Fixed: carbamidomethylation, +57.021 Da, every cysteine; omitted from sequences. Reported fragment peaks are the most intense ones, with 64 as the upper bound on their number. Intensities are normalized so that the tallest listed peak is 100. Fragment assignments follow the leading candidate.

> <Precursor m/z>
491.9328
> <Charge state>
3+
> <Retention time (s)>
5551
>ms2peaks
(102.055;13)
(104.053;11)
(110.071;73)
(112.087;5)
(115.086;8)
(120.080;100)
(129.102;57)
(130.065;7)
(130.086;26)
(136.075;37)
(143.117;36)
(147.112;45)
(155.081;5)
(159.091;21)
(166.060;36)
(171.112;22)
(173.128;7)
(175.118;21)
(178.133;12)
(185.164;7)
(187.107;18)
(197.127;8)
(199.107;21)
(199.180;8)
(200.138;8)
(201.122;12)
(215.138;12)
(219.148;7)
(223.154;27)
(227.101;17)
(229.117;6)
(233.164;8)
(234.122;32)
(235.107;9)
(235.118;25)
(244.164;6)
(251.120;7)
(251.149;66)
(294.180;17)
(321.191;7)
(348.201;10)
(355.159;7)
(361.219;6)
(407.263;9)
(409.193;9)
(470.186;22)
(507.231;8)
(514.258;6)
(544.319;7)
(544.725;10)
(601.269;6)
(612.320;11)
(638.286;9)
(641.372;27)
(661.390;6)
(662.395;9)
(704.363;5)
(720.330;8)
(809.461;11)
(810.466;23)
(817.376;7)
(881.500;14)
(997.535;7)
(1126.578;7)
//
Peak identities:
147.112  y1 +K
294.180  y2 +F
407.263  y3 +I
544.319  y4 +H
641.372  y5 +P
321.191  y5(2+)
997.535  y8 +QDL
1126.578  y9 +E
612.320  y10(2+) +P
251.149  b2 +LH
348.201  b3 +P
720.330  b6 +EQD
129.102  y1-H2O
130.086  y1-NH3
223.154  a2
199.107  internal PE-CO
201.122  internal DL-CO
227.101  internal PE
229.117  internal DL
235.118  internal HP
355.159  internal PEQ
470.186  internal PEQD
102.055  Imm-E
110.071  Imm-H
120.080  Imm-F
What it could be: {"LHPEQDLPHIFK": "99%"}
Precursor mass error: -0.7 ppm
Share of listed intensity explained: 56%
Bonds covered: 9 of 11
Protein: NLR family, CARD domain containing 3-like (nlrc3l, A0A671VG48)
Location: 153-164
Residues the ladder does not order: L1-H2, Q5-D6

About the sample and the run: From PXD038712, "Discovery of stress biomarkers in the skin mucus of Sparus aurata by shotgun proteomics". Sample origin: Sparus aurata. Sample conditions: material: skin mucus; treatment: repeated net-handling. Digestion protease: trypsin. MS/MS acquired on Q Exactive.